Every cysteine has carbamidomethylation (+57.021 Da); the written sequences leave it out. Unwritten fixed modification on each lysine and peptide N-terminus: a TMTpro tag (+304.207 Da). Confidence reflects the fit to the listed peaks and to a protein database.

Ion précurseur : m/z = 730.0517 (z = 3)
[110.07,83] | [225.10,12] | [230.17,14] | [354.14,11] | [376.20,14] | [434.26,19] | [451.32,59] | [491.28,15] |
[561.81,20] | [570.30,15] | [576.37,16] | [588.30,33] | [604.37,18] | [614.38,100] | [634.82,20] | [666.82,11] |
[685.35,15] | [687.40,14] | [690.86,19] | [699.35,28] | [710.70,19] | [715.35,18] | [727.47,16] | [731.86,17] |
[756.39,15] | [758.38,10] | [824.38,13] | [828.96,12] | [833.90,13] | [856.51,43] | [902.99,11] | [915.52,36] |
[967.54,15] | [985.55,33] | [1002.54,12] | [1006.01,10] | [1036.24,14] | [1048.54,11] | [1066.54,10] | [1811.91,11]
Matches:
* EGLM[Oxidation]LDSHEELYK: 99%
Modifications: oxidation on M4
Theoretical neutral mass: 2187.1379 Da
Precursor mass error: -2.1 ppm
Share of listed intensity explained: 59%
Cleavages seen: 9 of 12
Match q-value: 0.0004
Measured neutral mass: 2187.133 Da
Fragment assignments: y2 614.38; immonium H 110.07; y1 451.32; y4 856.51; y5 985.55; y6++ 561.81; b1 434.26; b3 604.37; y3 727.47; a3 576.37; b2 491.28; y5-H2O 967.54; b4-CH4SO 687.40; b7-CH4SO 1002.54; SH internal 225.10; b7-H2O 1048.54; SHE internal 354.14; b9++ 666.82; b7 1066.54

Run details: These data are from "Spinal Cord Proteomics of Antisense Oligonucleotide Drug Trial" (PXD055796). Source species: Homo sapiens. Digested with trypsin. Tandem mass spectra were obtained on Orbitrap Astral by means of HCD fragmentation.